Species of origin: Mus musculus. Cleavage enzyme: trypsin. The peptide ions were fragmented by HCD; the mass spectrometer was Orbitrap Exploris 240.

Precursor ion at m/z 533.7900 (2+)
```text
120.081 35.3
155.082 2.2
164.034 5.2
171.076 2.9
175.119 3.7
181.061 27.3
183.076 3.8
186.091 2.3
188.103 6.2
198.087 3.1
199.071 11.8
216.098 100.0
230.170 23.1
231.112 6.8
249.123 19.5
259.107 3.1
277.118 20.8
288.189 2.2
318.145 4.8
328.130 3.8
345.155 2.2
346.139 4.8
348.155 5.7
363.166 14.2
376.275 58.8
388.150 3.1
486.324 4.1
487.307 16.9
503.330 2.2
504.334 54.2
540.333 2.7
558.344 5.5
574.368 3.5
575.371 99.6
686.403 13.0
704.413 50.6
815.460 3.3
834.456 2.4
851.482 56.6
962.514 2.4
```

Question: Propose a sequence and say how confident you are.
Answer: SQFEAQK(tmt)
Reliability: 99%

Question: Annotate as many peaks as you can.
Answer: 120.081 imm. F | 188.103 a2 | 198.087 b2-H2O | 199.071 b2-NH3 | 216.098 b2 | 230.170 intact tag | 249.123 int FE-CO | 259.107 int FE-H2O | 277.118 int FE | 345.155 b3-H2O | 346.139 b3-NH3 | 348.155 int FEA | 363.166 b3 | 376.275 y1 | 486.324 y2-H2O | 487.307 y2-NH3 | 504.334 y2 | 558.344 y3-NH3 | 575.371 y3 | 686.403 y4-H2O | 704.413 y4 | 834.456 y5-NH3 | 851.482 y5 | 962.514 y6-NH3

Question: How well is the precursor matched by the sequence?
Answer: The theoretical value, m/z 533.7902, yields a relative error of -0.3 ppm.